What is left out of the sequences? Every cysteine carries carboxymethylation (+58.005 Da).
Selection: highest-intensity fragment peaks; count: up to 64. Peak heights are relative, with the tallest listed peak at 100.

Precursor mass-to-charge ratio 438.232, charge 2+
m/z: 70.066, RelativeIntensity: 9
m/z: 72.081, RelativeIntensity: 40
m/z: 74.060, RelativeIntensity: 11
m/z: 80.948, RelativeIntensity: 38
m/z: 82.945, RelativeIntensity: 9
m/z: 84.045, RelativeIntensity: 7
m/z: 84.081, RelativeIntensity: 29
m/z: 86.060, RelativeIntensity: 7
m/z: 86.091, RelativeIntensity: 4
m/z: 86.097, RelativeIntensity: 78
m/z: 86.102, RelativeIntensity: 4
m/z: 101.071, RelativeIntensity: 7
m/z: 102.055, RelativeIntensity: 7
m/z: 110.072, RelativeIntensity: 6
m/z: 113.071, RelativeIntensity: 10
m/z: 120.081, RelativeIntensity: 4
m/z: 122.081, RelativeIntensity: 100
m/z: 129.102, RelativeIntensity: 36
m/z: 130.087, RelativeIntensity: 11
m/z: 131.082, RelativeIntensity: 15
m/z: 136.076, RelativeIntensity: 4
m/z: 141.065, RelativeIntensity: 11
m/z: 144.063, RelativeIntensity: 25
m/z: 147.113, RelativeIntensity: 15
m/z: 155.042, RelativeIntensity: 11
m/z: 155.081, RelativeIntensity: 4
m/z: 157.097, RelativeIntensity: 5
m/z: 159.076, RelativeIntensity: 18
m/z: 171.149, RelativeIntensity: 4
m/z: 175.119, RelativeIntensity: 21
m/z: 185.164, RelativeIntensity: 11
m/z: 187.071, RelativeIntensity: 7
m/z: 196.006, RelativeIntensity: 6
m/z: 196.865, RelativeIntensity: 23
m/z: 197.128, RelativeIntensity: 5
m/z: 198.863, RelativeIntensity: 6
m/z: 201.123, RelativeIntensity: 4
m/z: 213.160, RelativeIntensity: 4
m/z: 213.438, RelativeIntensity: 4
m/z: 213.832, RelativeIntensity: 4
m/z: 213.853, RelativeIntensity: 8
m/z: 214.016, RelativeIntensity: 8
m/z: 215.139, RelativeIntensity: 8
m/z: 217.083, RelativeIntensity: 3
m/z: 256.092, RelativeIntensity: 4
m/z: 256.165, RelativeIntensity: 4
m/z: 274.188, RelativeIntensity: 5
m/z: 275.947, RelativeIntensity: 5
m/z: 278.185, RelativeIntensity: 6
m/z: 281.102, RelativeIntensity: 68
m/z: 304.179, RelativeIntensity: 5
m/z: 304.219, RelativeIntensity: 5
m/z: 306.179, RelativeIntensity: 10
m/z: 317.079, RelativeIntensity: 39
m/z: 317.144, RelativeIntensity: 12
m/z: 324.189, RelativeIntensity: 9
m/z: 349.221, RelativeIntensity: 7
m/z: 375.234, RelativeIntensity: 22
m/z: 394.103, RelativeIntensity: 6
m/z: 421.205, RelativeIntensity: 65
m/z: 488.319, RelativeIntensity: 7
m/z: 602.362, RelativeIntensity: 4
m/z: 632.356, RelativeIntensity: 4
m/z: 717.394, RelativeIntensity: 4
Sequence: GTDNITVR
ID confidence: 99%
PTMs: none
Chemical formula: C35H62N12O14
Monoisotopic mass: 874.4508 Da
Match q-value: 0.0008
Neutral mass: 874.449 Da
Order taken from the database: G1-T2
Fragment assignments: immonium V at 72.081; immonium T at 74.060; immonium L/I at 86.097; a2 at 131.082; b2-H2O at 141.065; b2 at 159.076; y1 at 175.119; b3-H2O at 256.092; y2 at 274.188; y3 at 375.234; y4 at 488.319; y5 at 602.362; y6 at 717.394

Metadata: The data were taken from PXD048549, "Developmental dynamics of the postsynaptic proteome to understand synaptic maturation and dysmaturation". Species in the dataset: Callithrix jacchus and Mus musculus. Experimental condition: health: normal; time: adult; extract: postsynaptic density fraction. The proteins underwent trypsin digestion. MS/MS on Q Exactive HF-X, fragmentation by HCD.